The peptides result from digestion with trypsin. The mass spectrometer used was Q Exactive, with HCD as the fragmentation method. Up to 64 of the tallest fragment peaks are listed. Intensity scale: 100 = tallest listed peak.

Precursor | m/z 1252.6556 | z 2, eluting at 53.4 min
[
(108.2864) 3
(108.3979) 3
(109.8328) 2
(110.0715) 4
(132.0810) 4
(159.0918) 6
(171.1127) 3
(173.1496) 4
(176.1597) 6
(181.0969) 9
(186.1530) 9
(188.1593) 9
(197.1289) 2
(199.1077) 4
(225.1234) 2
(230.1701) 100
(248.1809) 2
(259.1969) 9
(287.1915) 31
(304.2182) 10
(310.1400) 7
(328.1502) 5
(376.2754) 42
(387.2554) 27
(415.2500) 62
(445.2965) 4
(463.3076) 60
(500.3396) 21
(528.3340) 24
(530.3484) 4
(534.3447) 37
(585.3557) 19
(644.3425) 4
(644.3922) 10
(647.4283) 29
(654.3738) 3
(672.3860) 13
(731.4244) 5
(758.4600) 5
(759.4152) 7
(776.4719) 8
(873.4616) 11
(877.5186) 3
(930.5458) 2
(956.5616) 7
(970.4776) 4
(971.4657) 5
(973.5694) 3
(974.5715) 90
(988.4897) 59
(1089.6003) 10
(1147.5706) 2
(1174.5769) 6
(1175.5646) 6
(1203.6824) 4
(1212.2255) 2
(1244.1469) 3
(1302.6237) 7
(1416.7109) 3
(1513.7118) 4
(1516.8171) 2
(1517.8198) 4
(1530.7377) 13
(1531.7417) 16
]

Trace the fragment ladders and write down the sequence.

The precursor at m/z 1252.6556 with charge 2+ has a neutral mass of 2503.297 Da.

The y series goes from the C-terminus, and its starting value is water plus a proton (19.018):
y1 376.2754: +357.2576 = K(+229.16)
y2 463.3076: +87.0322 = S
y3 534.3447: +71.0371 = A
y4 647.4283: +113.0836 = L/I
y5 776.4719: +129.0436 = E
y6 877.5186: +101.0467 = T
y7 974.5715: +97.0529 = P
y8 1089.6003: +115.0288 = D
y? 1516.8171: +427.2168 = a gap of unknown composition
Last y -> MH+ (whole peptide): 987.49 = a gap of unknown composition

The b-ion series, read from the N-terminus, with a start of 1.007 (one proton):
b1 287.1915: +286.1842 = G with the terminal +229.16
b2 415.2500: +128.0585 = Q
b3 528.3340: +113.0840 = L/I
b4 585.3557: +57.0217 = G
b5 672.3860: +87.0303 = S
b6 759.4152: +87.0292 = S
b7 873.4616: +114.0464 = N
b8 988.4897: +115.0281 = D
b9 1174.5769: +186.0872 = W
b10 1302.6237: +128.0468 = Q
b12 1530.7377: +228.1140 = a gap, perhaps D + L/I, or E + V

From b 1302.6237, y 1089.6003 and the neutral mass: 113.09 = L/I

Match: (tmt)-GQLGSSNDWQLDPTELASK(tmt), calculated mass 2503.296 Da. The ladders do not distinguish L from I.

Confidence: confident
Peak annotations:
- imm. W, 159.0918
- int. LG, 171.1127
- int. PT-H2O, 181.0969
- int. PT, 199.1077
- cleaved tag, 230.1701
- a1, 259.1969
- b1, 287.1915
- int. PTE-H2O, 310.1400
- int. PTE, 328.1502
- y1, 376.2754
- a2, 387.2554
- b2, 415.2500
- y2-H2O, 445.2965
- y2, 463.3076
- a3, 500.3396
- b3, 528.3340
- y3, 534.3447
- b4, 585.3557
- a5, 644.3922
- y4, 647.4283
- b5-H2O, 654.3738
- b5, 672.3860
- a6, 731.4244
- y5-H2O, 758.4600
- b6, 759.4152
- y5, 776.4719
- b7, 873.4616
- y6, 877.5186
- y7-H2O, 956.5616
- b8-H2O, 970.4776
- b8-NH3, 971.4657
- y7, 974.5715
- b8, 988.4897
- y8, 1089.6003
- b9, 1174.5769
- p-NH3^2, 1244.1469
- b10, 1302.6237
- b12-NH3, 1513.7118
- y11, 1516.8171
- b12, 1530.7377
- b12+i, 1531.7417